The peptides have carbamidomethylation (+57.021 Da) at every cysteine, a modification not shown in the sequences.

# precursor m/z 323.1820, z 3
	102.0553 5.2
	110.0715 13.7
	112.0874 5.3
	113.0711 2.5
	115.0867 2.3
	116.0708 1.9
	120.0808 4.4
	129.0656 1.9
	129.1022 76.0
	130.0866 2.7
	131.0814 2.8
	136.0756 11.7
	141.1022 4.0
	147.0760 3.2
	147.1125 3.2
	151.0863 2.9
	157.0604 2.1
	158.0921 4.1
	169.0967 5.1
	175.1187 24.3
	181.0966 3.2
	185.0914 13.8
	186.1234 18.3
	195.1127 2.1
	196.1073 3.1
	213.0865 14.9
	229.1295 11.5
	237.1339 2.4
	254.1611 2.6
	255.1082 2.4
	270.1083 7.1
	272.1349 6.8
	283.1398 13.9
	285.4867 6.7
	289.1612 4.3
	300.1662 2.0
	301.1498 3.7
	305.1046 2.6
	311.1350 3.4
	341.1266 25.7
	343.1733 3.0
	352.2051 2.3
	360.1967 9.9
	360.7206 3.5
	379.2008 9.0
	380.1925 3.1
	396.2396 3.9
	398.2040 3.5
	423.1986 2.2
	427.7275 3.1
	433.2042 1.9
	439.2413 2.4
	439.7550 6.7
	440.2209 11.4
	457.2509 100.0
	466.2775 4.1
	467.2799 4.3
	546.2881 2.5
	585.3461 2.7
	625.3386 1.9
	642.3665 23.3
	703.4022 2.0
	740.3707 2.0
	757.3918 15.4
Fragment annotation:
ion	m/z
Imm-R-NH3	112.0874
int. PA-CO	141.1022
y1-NH3+	158.0921
int. PA	169.0967
y1+	175.1187
int. PD-CO	185.0914
int. GK	186.1234
int. PD	213.0865
y4++	229.1295
int. PDG	270.1083
y2-NH3+	272.1349
int. PAN	283.1398
y8+++	285.4867
y2+	289.1612
int. DGK	301.1498
y3-NH3+	343.1733
y3+	360.1967
y7++	379.2008
int. PDGK	398.2040
y8++	427.7275
y4-H2O+	439.2413
y4-NH3+	440.2209
y4+	457.2509
y5+	585.3461
y6-NH3+	625.3386
y6+	642.3665
y7-NH3+	740.3707
y7+	757.3918
Peptide matches: {"IPDGKPANR": 0.99}
Modifications: none | Chemical formula: C41H70N14O13 | Precursor error: -0.5 ppm | Intensity explained: 60% | Cleavages seen: 8 of 8 | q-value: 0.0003 | Order not fixed by the main ion series: none

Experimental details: Organism: Arabidopsis thaliana. The proteins were cleaved with trypsin. Instrument: Q Exactive Plus, HCD.